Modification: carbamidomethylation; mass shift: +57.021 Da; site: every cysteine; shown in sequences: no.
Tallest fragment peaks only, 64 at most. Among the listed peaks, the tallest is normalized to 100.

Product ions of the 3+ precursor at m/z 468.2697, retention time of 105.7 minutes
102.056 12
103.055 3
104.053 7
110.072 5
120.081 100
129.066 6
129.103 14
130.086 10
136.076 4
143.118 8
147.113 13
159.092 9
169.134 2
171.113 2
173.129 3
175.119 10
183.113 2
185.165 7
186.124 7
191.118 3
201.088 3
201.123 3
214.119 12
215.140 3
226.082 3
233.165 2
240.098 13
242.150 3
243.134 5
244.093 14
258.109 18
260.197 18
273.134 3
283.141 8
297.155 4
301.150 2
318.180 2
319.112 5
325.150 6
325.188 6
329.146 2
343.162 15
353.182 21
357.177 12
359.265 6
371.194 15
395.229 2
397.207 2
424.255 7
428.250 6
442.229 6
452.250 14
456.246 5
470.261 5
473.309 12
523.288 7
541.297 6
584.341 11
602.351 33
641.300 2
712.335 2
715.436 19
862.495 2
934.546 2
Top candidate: EQLVAFLENVLK (0.99)
Mods: none; Monoisotopic mass: 1401.7868 Da; Intensity explained: 77%; Bonds covered: 10 of 11; Neutral mass: 1401.787 Da; Order taken from the database: E1-Q2
Interpreted peaks: immonium F = 120.081 | y5 = 602.351 | b3-18 = 353.182 | y6 = 715.436 | b2 = 258.109 | y2 = 260.197 | b3 = 371.194 | int. ENV = 343.162 | int. EN = 244.093 | y1-18 = 129.103 | b4-18 = 452.250 | b2-18 = 240.098 | y1 = 147.113 | y4 = 473.309 | int. LEN = 357.177 | int. NV = 214.119 | a1 = 102.056 | y5-18 = 584.341 | y1-17 = 130.086 | int. VA-28 = 143.118 | b5-18 = 523.288 | int. NV-28 = 186.124 | y3 = 359.265 | b5 = 541.297 | int. ENV-18 = 325.150 | int. LENV = 456.246 | int. LE = 243.134 | b4 = 470.261 | int. LE-28 = 215.140 | int. EN-18 = 226.082 | int. QL = 242.150 | int. VA = 171.113 | int. VAF = 318.180

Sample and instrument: Sample species: Homo sapiens. Experimental condition: material: kidney tissue; method: LC-MS/MS, Q Exactive HF. Protease for the digest: trypsin. Precursors were fragmented using HCD.